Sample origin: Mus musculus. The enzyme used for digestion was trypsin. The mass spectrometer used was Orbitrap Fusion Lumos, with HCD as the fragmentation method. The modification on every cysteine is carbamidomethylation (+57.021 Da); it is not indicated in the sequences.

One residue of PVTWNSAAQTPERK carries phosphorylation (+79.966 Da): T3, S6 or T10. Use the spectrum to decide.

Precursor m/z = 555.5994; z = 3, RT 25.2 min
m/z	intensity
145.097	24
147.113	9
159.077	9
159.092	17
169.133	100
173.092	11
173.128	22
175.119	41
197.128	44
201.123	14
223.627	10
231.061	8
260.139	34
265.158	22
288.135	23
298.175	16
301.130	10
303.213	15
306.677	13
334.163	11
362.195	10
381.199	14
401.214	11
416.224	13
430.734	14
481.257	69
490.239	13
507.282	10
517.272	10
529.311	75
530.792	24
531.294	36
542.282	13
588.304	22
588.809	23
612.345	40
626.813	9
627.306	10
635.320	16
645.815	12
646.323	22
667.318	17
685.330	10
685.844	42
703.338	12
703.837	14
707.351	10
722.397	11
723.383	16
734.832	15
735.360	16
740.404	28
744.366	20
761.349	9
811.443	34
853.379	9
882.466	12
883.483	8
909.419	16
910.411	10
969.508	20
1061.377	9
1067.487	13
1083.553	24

For b6 at 685.330 and y7 at 909.419, T10 gives a match and placement on S6 gives none. Checked against b3 at 298.175, y7 at 909.419 and y9 at 1067.487: T10 fits, no fit for T3. PVTWNSAAQT(+79.97)PERK, modified at T10.

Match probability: 0.99
Peak identities:
147.113 y1
303.213 y2
529.311 y4
265.158 y4++
909.419 y7
1067.487 y9
734.832 y12++
197.128 b2
298.175 b3
685.330 b6
612.345 y5-H3PO4
306.677 y5-H3PO4++
740.404 y6-H3PO4
811.443 y7-H3PO4
969.508 y9-H3PO4
1083.553 y10-H3PO4
542.282 y10-H3PO4++
635.320 y11-H3PO4++
685.844 y12-H3PO4++
667.318 b6-H2O
169.133 a2
159.077 SA internal
173.128 VT-CO internal
201.123 VT internal
260.139 TW-CO internal
288.135 TW internal
301.130 WN internal
159.092 W immonium